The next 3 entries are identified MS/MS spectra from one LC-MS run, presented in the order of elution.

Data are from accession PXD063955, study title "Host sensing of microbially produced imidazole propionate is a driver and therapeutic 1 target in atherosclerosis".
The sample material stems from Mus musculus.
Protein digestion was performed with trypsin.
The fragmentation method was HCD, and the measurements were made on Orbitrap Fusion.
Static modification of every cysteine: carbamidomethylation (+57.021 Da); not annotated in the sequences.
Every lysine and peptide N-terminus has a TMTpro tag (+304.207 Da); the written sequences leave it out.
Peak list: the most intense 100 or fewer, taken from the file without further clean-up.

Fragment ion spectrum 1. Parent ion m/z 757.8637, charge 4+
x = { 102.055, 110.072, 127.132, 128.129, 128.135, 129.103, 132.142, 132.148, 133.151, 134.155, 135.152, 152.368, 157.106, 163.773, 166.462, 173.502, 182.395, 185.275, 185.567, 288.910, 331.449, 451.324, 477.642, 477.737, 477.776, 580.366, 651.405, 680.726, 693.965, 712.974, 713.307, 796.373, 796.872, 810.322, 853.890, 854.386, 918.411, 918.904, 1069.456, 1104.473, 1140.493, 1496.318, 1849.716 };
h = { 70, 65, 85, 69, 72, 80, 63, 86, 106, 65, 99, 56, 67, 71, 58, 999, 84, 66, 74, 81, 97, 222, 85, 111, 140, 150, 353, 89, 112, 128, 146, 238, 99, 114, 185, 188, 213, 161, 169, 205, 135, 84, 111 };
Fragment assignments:
451.32 → y1 +K
580.37 → y2 +E
651.41 → y3 +A
796.37 → b10++
853.89 → b11++ +D
918.41 → b12++ +E
693.97 → b14+++ +ED
712.97 → b15+++ +G
1104.47 → b16++ +A
102.06 → Imm-E
110.07 → Imm-H
127.13 → tag reporter
128.13 → tag reporter
128.14 → tag reporter
132.14 → tag reporter
132.15 → tag reporter
133.15 → tag reporter
134.16 → tag reporter
135.15 → tag reporter
713.31 → b15+++ 13C
796.87 → b10++ 13C
854.39 → b11++ 13C
First choice: GRQEHYEEEEDEEDGAAVAEK
Conf.: 90%
Bond coverage: 9 of 20
Observed mass: 3027.426 Da
Stretches of unproven order: G1-E10, E13-D14, A17-V18

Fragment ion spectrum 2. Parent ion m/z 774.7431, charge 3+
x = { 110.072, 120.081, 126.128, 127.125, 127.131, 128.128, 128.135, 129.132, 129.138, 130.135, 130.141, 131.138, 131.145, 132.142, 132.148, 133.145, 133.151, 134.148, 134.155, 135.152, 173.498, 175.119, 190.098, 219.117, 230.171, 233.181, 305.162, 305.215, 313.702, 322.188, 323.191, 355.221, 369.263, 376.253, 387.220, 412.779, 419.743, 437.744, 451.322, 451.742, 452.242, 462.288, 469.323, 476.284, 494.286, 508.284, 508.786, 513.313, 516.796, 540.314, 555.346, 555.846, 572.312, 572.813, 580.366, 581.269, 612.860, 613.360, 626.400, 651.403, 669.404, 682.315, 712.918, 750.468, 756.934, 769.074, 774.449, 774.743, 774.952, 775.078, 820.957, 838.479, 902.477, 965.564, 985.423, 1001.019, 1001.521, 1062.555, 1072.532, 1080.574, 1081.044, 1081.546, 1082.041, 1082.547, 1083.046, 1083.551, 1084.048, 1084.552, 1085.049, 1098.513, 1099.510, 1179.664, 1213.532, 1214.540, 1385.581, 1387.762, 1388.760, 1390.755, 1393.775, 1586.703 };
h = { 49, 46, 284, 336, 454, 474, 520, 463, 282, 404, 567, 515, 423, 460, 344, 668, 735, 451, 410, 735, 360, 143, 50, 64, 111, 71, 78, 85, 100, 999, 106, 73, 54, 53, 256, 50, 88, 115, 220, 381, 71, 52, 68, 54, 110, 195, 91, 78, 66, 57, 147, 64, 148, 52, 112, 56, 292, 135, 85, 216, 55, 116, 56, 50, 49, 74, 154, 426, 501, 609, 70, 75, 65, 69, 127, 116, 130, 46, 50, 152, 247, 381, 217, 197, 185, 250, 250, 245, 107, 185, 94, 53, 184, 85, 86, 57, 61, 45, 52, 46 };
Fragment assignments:
175.12 → y1 +R
322.19 → y2 +F
581.27 → y5 +SGD
682.32 → y6 +T
985.42 → y9 +SSE
1098.51 → y10 +I
1213.53 → y11 +D
1385.58 → y13 +GD
369.26 → b1++ +K
412.78 → b2++ +S
469.32 → b3++ +L
555.35 → b5++ +GD
612.86 → b6++ +D
669.40 → b7++ +I
712.92 → b8++ +S
820.96 → b10++ +SE
1001.02 → b14++
305.16 → y2-NH3
769.07 → precursor-NH3+++
774.74 → precursor+++
120.08 → Imm-F
305.22 → tag ion
126.13 → tag reporter
127.13 → tag reporter
127.13 → tag reporter
128.13 → tag reporter
128.14 → tag reporter
129.13 → tag reporter
129.14 → tag reporter
130.14 → tag reporter
130.14 → tag reporter
131.14 → tag reporter
131.15 → tag reporter
132.14 → tag reporter
132.15 → tag reporter
133.15 → tag reporter
133.15 → tag reporter
134.15 → tag reporter
134.16 → tag reporter
135.15 → tag reporter
323.19 → y2 13C
555.85 → b5++ 13C
613.36 → b6++ 13C
775.08 → precursor+++ 13C
1001.52 → b14++ 13C
1099.51 → y10 13C
1214.54 → y11 13C
First choice: KSLGDDISSETSGDFR
Conf.: 99%
Bond coverage: 11 of 15
Observed mass: 2321.207 Da
Stretches of unproven order: G4-D5, S9-E10, S12-D14

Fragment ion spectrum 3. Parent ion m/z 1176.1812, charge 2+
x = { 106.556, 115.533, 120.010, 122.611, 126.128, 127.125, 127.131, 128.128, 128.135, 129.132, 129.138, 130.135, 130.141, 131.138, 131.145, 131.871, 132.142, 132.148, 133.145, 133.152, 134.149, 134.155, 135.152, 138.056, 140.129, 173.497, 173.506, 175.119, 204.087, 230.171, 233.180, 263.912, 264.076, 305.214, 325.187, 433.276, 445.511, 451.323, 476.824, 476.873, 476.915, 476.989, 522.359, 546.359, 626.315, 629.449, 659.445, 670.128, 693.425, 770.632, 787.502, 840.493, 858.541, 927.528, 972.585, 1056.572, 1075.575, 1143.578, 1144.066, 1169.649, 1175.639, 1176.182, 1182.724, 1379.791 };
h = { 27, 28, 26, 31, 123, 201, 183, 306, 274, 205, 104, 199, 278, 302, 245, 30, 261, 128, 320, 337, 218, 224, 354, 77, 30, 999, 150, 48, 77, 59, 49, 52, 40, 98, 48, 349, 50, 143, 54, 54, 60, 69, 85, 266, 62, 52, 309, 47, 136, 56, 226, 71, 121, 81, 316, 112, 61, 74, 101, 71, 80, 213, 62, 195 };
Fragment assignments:
451.32 → y1 +K
522.36 → y2 +A
693.43 → y4 +GN
840.49 → y5 +F
927.53 → y6 +S
1056.57 → y7 +E
1169.65 → y8 +L
1379.79 → y10 +PI
433.28 → b1 +Q
546.36 → b2 +L
659.45 → b3 +L
787.50 → b4 +Q
858.54 → b5 +A
972.59 → b6 +N
1182.72 → b8 +PI
1176.18 → precursor++
325.19 → NPI internal
305.21 → tag ion
126.13 → tag reporter
127.13 → tag reporter
127.13 → tag reporter
128.13 → tag reporter
128.14 → tag reporter
129.13 → tag reporter
129.14 → tag reporter
130.14 → tag reporter
130.14 → tag reporter
131.14 → tag reporter
131.15 → tag reporter
132.14 → tag reporter
132.15 → tag reporter
133.15 → tag reporter
133.15 → tag reporter
134.15 → tag reporter
134.16 → tag reporter
135.15 → tag reporter
First choice: QLLQANPILESFGNAK
Conf.: 99%
Bond coverage: 13 of 15
Observed mass: 2350.348 Da
Stretches of unproven order: P7-I8, G13-N14